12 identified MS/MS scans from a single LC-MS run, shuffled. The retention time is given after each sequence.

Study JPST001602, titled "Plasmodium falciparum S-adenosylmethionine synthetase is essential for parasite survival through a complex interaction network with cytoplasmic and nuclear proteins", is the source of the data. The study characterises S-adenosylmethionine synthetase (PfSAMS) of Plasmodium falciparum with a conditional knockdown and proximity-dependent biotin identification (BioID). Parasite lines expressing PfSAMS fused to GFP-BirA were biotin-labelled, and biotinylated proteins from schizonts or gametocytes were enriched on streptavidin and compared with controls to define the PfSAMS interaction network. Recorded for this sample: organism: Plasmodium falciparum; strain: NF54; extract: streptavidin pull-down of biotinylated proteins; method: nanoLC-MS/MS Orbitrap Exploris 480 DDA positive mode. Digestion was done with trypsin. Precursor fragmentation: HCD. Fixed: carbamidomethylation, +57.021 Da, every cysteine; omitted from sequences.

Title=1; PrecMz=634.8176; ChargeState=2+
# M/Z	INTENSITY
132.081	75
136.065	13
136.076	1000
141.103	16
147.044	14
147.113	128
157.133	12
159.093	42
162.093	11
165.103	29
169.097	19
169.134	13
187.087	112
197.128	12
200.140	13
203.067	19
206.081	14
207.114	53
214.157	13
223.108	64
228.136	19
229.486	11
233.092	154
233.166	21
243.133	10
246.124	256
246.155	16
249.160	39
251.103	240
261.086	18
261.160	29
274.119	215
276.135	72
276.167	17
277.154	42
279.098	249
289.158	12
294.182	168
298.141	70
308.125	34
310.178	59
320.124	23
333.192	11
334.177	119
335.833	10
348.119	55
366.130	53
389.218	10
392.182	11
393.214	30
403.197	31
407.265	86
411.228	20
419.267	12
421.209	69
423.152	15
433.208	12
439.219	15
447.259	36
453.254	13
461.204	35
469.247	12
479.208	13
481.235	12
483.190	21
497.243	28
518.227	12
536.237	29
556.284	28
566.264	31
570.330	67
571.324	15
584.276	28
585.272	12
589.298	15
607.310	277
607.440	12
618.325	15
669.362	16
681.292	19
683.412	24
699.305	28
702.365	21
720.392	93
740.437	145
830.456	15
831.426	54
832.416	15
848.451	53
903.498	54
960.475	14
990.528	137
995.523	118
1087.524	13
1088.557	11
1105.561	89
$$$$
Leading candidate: YDSYGLYIFK
Confidence: 99%
Explained peaks: 147.113 [y1 +K]; 294.182 [y2 +F]; 407.265 [y3 +I]; 570.330 [y4 +Y]; 683.412 [y5 +L]; 740.437 [y6 +G]; 903.498 [y7 +Y]; 990.528 [y8 +S]; 1105.561 [y9 +D]; 279.098 [b2 +YD]; 366.130 [b3 +S]; 699.305 [b6 +YGL]; 277.154 [y2-NH3]; 261.086 [b2-H2O]; 348.119 [b3-H2O]; 681.292 [b6-H2O]; 251.103 [a2]; 203.067 [internal DS]; 233.166 [internal IF-CO]; 261.160 [internal IF]; 308.125 [internal SYG]; 334.177 [internal YGL]; 421.209 [internal SYGL]; 423.152 [internal DSYG]; 447.259 [internal GLYI]; 497.243 [internal YGLY]; 136.076 [imm(Y)]
Eluted at 35.0 min

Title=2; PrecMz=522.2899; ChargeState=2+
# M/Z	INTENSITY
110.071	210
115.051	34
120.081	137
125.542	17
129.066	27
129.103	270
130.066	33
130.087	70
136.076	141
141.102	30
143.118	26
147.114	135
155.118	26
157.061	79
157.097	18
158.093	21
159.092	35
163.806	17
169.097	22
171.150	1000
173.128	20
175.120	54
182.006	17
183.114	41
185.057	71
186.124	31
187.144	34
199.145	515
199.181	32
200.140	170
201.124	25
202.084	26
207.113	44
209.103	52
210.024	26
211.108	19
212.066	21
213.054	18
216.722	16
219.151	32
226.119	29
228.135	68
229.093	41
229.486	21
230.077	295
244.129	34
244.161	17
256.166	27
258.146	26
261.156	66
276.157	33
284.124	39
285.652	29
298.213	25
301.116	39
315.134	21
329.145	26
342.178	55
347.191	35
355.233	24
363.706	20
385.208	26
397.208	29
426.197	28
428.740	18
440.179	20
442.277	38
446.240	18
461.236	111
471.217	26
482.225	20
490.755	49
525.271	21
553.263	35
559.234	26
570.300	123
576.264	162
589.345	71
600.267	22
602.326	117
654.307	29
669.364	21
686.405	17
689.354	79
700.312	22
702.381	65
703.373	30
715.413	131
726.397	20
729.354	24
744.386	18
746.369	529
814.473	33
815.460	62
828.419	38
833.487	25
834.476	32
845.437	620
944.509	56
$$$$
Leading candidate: VVVGIDNAEK
Confidence: 99%
Explained peaks: 147.114 [y1 +K]; 276.157 [y2 +E]; 347.191 [y3 +A]; 461.236 [y4 +N]; 576.264 [y5 +D]; 689.354 [y6 +I]; 746.369 [y7 +G]; 845.437 [y8 +V]; 944.509 [y9 +V]; 199.145 [b2 +VV]; 298.213 [b3 +V]; 355.233 [b4 +G]; 129.103 [y1-H2O]; 130.087 [y1-NH3]; 258.146 [y2-H2O]; 559.234 [y5-NH3]; 729.354 [y7-NH3]; 828.419 [y8-NH3]; 171.150 [a2]; 157.097 [internal VG]; 202.084 [internal DN-CO]; 230.077 [internal DN]; 256.166 [internal VVG]; 301.116 [internal DNA]; 385.208 [internal VGID]
Eluted at 20.9 min

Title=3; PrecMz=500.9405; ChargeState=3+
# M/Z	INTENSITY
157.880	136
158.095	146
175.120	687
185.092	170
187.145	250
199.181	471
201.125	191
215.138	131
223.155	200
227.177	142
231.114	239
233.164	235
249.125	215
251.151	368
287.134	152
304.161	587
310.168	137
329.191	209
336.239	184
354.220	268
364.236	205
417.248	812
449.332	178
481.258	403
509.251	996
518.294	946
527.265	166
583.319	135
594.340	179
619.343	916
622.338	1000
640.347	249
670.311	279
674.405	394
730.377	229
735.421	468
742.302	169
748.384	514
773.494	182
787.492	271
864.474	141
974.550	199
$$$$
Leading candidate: EFLHLIETTIER
Confidence: 99%
Explained peaks: 175.120 [y1 +R]; 304.161 [y2 +E]; 417.248 [y3 +I]; 518.294 [y4 +T]; 619.343 [y5 +T]; 748.384 [y6 +E]; 974.550 [y8 +LI]; 527.265 [b4]; 640.347 [b5 +L]; 158.095 [y1-NH3]; 287.134 [y2-NH3]; 730.377 [y6-H2O]; 509.251 [b4-H2O]; 622.338 [b5-H2O]; 735.421 [b6-H2O]; 249.125 [a2]; 187.145 [internal TI-CO]; 199.181 [internal LI-CO]; 215.138 [internal TI]; 223.155 [internal LH-CO]; 227.177 [internal LI]; 251.151 [internal LH]; 364.236 [internal LHL]
Eluted at 35.5 min

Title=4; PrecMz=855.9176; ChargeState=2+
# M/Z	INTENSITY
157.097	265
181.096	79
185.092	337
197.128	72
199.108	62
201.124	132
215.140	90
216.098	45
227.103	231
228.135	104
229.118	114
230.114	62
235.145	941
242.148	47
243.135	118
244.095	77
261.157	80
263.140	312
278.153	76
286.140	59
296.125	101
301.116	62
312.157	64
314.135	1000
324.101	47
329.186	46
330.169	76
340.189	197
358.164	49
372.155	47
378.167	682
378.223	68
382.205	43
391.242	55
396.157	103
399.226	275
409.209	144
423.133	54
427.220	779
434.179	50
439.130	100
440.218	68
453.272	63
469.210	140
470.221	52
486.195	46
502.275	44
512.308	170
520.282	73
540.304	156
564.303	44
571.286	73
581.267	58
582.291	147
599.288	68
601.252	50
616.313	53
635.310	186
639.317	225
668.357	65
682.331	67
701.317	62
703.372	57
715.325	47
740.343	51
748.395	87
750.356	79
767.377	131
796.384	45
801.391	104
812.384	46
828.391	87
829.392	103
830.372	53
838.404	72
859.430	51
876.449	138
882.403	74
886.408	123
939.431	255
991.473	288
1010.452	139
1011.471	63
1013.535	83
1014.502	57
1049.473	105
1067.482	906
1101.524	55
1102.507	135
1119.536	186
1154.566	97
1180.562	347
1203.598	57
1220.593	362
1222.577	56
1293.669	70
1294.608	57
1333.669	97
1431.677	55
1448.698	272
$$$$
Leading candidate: YVDLTQDQIDELMK
Confidence: 99%
Explained peaks: 278.153 [y2 +MK]; 391.242 [y3 +L]; 520.282 [y4 +E]; 635.310 [y5 +D]; 748.395 [y6 +I]; 876.449 [y7 +Q]; 991.473 [y8 +D]; 1119.536 [y9 +Q]; 1220.593 [y10 +T]; 1333.669 [y11 +L]; 1448.698 [y12 +D]; 263.140 [b2 +YV]; 378.167 [b3 +D]; 502.275 [y4-H2O]; 859.430 [y7-NH3]; 1101.524 [y9-H2O]; 1102.507 [y9-NH3]; 1431.677 [y12-NH3]; 235.145 [a2]; 312.157 [internal DLT-H2O]; 330.169 [internal DLT]; 358.164 [internal IDE]; 372.155 [internal QDQ]
Eluted at 34.2 min

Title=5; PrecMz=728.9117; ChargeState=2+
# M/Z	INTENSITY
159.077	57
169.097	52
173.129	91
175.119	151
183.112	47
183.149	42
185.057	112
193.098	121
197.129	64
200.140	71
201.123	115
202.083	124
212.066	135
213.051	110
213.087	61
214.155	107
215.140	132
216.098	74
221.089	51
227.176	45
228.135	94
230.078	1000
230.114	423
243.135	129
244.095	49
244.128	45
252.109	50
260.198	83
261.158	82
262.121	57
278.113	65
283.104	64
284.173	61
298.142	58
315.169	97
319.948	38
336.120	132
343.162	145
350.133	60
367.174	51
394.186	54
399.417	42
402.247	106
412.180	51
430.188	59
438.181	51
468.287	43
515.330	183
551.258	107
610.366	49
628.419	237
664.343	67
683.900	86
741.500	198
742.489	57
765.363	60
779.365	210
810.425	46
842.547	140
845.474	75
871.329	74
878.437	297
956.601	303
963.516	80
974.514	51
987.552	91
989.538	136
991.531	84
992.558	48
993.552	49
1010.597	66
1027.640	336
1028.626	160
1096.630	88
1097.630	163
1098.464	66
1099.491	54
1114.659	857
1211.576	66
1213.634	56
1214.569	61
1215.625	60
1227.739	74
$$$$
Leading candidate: DNISANTLLLNLR
Confidence: 99%
Explained peaks: 175.119 [y1 +R]; 402.247 [y3 +NL]; 515.330 [y4 +L]; 628.419 [y5 +L]; 741.500 [y6 +L]; 842.547 [y7 +T]; 1114.659 [y10 +SAN]; 1227.739 [y11 +I]; 230.078 [b2 +DN]; 343.162 [b3 +I]; 1010.597 [y9-NH3]; 1097.630 [y10-NH3]; 212.066 [b2-H2O]; 213.051 [b2-NH3]; 412.180 [b4-H2O]; 202.083 [a2]; 315.169 [a3]; 159.077 [internal SA]; 173.129 [internal IS-CO]; 183.112 [internal IS-H2O]; 197.129 [internal TL-H2O]; 200.140 [internal NI-CO]; 201.123 [internal IS]; 215.140 [internal TL]; 216.098 [internal NT]; 227.176 [internal LL]; 228.135 [internal NI]
Eluted at 37.1 min

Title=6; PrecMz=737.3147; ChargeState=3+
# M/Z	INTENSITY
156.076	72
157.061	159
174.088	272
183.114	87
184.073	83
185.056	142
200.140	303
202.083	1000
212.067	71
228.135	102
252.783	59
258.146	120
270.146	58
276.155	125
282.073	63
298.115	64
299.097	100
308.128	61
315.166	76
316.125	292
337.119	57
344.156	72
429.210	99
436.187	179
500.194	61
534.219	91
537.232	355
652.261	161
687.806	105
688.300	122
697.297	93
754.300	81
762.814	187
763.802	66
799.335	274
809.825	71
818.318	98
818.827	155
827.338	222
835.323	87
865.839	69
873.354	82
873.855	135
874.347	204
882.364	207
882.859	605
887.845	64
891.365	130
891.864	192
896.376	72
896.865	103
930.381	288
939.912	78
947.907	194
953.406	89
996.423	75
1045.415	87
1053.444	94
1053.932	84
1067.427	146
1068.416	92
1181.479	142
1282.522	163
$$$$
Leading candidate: NSNIQENQTNHMFDTCEK
Confidence: 99%
Explained peaks: 276.155 [y2 +EK]; 436.187 [y3 +C]; 537.232 [y4 +T]; 652.261 [y5 +D]; 799.335 [y6 +F]; 1067.427 [y8 +HM]; 534.219 [y8(2+)]; 1181.479 [y9 +N]; 1282.522 [y10 +T]; 762.814 [y12(2+) +NQ]; 827.338 [y13(2+) +E]; 891.365 [y14(2+) +Q]; 947.907 [y15(2+) +I]; 202.083 [b2 +NS]; 316.125 [b3 +N]; 429.210 [b4 +I]; 258.146 [y2-H2O]; 754.300 [y12-NH3(2+)]; 818.827 [y13-NH3(2+)]; 882.364 [y14-H2O(2+)]; 882.859 [y14-NH3(2+)]; 996.423 [y16-NH3(2+)]; 184.073 [b2-H2O]; 185.056 [b2-NH3]; 298.115 [b3-H2O]; 299.097 [b3-NH3]; 697.297 [b12-H2O(2+)]; 174.088 [a2]; 200.140 [internal NI-CO]; 228.135 [internal NI]; 315.166 [internal SNI]; 344.156 [internal NQT]; 891.864 [y14(2+) 13C]
Eluted at 20.1 min

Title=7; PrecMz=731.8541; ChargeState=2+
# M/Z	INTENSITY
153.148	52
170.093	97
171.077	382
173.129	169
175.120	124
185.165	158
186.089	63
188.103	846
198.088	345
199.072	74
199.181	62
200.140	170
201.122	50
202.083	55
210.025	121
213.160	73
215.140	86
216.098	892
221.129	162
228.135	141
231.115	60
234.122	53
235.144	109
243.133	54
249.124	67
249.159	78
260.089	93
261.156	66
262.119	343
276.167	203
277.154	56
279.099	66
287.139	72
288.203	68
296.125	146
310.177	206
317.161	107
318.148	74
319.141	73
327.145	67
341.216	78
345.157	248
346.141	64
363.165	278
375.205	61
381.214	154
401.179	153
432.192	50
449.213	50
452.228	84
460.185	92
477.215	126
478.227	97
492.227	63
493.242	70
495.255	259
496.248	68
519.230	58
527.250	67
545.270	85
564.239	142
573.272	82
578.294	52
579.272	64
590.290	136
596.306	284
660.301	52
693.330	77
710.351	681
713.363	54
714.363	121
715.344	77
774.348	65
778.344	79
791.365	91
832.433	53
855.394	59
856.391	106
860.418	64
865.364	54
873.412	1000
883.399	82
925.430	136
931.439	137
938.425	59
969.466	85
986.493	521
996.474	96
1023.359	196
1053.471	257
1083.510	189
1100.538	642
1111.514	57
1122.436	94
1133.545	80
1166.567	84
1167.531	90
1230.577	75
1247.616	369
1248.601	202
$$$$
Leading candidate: NTFNLYNTNAYK
Confidence: 99%
Explained peaks: 310.177 [y2 +YK]; 381.214 [y3 +A]; 495.255 [y4 +N]; 596.306 [y5 +T]; 710.351 [y6 +N]; 873.412 [y7 +Y]; 986.493 [y8 +L]; 1100.538 [y9 +N]; 1247.616 [y10 +F]; 216.098 [b2 +NT]; 363.165 [b3 +F]; 477.215 [b4 +N]; 590.290 [b5 +L]; 478.227 [y4-NH3]; 578.294 [y5-H2O]; 579.272 [y5-NH3]; 693.330 [y6-NH3]; 855.394 [y7-H2O]; 856.391 [y7-NH3]; 969.466 [y8-NH3]; 1083.510 [y9-NH3]; 1230.577 [y10-NH3]; 198.088 [b2-H2O]; 199.072 [b2-NH3]; 345.157 [b3-H2O]; 346.141 [b3-NH3]; 460.185 [b4-NH3]; 573.272 [b5-NH3]; 188.103 [a2]; 449.213 [a4]; 186.089 [internal NA]; 200.140 [internal NL-CO]; 221.129 [internal TF-CO]; 228.135 [internal NL]; 231.115 [internal TF-H2O]; 234.122 [internal FN-CO]; 249.124 [internal TF]; 249.159 [internal LY-CO]; 262.119 [internal FN]; 277.154 [internal LY]; 375.205 [internal FNL]; 401.179 [internal NTNA]
Eluted at 26.7 min

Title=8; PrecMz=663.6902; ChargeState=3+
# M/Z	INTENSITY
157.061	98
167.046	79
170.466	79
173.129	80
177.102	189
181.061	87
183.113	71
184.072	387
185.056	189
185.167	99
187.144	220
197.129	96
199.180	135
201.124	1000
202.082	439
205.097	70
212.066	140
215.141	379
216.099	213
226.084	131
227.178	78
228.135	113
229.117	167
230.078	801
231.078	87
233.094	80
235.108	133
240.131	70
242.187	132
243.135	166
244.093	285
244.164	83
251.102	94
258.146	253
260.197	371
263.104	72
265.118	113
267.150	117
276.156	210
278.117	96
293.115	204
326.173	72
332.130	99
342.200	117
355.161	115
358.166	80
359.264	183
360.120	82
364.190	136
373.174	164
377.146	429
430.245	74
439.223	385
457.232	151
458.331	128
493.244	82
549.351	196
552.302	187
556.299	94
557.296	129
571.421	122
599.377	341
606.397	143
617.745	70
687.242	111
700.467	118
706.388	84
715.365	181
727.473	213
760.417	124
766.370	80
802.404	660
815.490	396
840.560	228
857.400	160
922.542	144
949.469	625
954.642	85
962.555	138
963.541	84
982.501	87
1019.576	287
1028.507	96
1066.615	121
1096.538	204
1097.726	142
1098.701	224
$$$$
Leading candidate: NENIKEELGFDEIVVIK
Confidence: 99%
Explained peaks: 260.197 [y2 +IK]; 359.264 [y3 +V]; 458.331 [y4 +V]; 571.421 [y5 +I]; 700.467 [y6 +E]; 815.490 [y7 +D]; 962.555 [y8 +F]; 1019.576 [y9 +G]; 244.093 [b2 +NE]; 857.400 [b7]; 766.370 [b13(2+)]; 242.187 [y2-H2O]; 226.084 [b2-H2O]; 216.099 [a2]
Another precursor seems to contribute: NDFFSYLYEK, 2+, precursor 663.31. Ions: 230.078 [b2]; 276.156 [y2]; 377.146 [b3]; 552.302 [y4]; 715.365 [y5]; 802.404 [y6]; 949.469 [y7]; 1096.538 [y8]
Eluted at 35.5 min

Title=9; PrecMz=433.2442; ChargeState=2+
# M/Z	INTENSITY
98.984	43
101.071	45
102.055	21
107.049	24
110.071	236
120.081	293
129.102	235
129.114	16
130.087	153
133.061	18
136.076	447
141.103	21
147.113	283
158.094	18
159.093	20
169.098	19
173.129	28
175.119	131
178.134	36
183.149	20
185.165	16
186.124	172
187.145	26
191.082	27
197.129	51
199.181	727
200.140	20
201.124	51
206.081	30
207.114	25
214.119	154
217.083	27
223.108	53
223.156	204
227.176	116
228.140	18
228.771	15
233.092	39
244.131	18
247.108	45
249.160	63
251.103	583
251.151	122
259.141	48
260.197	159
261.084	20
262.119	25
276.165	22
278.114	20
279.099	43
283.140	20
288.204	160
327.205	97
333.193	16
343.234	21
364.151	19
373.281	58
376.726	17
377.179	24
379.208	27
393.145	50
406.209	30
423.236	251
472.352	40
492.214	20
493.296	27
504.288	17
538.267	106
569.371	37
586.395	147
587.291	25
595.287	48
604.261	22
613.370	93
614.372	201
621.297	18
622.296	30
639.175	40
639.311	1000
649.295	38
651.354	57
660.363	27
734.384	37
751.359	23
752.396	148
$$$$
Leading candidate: LITDFTR
Confidence: 99%
Explained peaks: 175.119 [y1 +R]; 276.165 [y2 +T]; 423.236 [y3 +F]; 538.267 [y4 +D]; 639.311 [y5 +T]; 752.396 [y6 +I]; 227.176 [b2 +LI]; 158.094 [y1-NH3]; 259.141 [y2-NH3]; 406.209 [y3-NH3]; 621.297 [y5-H2O]; 734.384 [y6-H2O]; 199.181 [a2]; 364.151 [internal TDF]; 120.081 [imm(F)]; 129.114 [imm(R)]
Eluted at 25.1 min

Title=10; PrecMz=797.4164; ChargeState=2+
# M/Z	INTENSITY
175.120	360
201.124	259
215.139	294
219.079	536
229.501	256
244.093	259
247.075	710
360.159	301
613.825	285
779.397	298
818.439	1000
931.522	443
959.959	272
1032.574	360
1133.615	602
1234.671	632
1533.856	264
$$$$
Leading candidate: DMLTTTISTVLNER
Confidence: 99%
Explained peaks: 175.120 [y1 +R]; 818.439 [y7]; 931.522 [y8 +I]; 1032.574 [y9 +T]; 1133.615 [y10 +T]; 1234.671 [y11 +T]; 247.075 [b2 +DM]; 360.159 [b3 +L]; 219.079 [a2]; 201.124 [internal IS]; 215.139 [internal LT]; 244.093 [internal NE]
Eluted at 43.3 min

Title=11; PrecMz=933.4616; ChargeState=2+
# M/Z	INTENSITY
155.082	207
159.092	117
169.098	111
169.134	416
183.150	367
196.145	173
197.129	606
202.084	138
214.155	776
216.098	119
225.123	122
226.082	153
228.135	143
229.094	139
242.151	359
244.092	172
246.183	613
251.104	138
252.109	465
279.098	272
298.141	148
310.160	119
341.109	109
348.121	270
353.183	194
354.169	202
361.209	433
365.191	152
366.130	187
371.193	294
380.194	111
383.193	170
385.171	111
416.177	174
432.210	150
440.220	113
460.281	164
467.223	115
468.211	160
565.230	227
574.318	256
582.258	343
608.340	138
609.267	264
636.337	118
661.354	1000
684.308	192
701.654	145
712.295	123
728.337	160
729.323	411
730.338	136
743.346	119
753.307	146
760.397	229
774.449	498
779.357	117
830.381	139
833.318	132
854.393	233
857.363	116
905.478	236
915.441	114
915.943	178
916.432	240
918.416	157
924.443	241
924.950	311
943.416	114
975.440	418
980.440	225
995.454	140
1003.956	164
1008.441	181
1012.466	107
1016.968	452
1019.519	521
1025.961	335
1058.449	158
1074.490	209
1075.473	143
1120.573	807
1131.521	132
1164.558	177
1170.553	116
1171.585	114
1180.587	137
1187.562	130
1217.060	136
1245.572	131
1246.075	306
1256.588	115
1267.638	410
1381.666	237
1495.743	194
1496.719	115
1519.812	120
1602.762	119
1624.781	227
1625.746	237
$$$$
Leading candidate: QLENNFTNMISNVDVK
Confidence: 99%
Explained peaks: 246.183 [y2 +VK]; 361.209 [y3 +D]; 460.281 [y4 +V]; 574.318 [y5 +N]; 661.354 [y6 +S]; 774.449 [y7 +I]; 905.478 [y8 +M]; 1019.519 [y9 +N]; 1120.573 [y10 +T]; 1267.638 [y11 +F]; 1381.666 [y12 +N]; 1495.743 [y13 +N]; 1624.781 [y14 +E]; 242.151 [b2 +QL]; 371.193 [b3 +E]; 225.123 [b2-NH3]; 353.183 [b3-H2O]; 354.169 [b3-NH3]; 467.223 [b4-H2O]; 468.211 [b4-NH3]; 582.258 [b5-NH3]; 728.337 [b6-H2O]; 729.323 [b6-NH3]; 830.381 [b7-NH3]; 943.416 [b8-H2O]; 1187.562 [b10-H2O]; 214.155 [a2]; 924.443 [p-H2O(2+)]; 924.950 [p-NH3(2+)]; 202.084 [internal SN]; 216.098 [internal TN]; 226.082 [internal EN-H2O]; 229.094 [internal NN]; 244.092 [internal EN]; 416.177 [internal SNVD]
Eluted at 34.0 min

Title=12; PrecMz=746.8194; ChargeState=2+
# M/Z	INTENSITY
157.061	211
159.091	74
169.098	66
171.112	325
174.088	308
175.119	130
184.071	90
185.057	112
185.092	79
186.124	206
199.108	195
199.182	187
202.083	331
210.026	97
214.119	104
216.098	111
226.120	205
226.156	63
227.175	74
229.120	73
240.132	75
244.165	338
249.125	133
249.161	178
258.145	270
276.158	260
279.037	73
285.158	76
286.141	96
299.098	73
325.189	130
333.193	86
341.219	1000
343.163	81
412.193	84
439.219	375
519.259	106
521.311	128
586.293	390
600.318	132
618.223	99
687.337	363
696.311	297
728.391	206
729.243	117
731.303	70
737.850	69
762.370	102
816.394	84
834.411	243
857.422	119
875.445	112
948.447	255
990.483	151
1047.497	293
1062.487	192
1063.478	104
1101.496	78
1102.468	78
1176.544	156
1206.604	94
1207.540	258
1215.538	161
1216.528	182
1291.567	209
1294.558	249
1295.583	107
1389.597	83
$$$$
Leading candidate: NSDNNNFTFYEK
Confidence: 99%
Explained peaks: 276.158 [y2 +EK]; 439.219 [y3 +Y]; 586.293 [y4 +F]; 687.337 [y5 +T]; 834.411 [y6 +F]; 948.447 [y7 +N]; 1062.487 [y8 +N]; 1176.544 [y9 +N]; 1291.567 [y10 +D]; 202.083 [b2 +NS]; 258.145 [y2-H2O]; 816.394 [y6-H2O]; 184.071 [b2-H2O]; 185.057 [b2-NH3]; 299.098 [b3-H2O]; 174.088 [a2]
Eluted at 24.5 min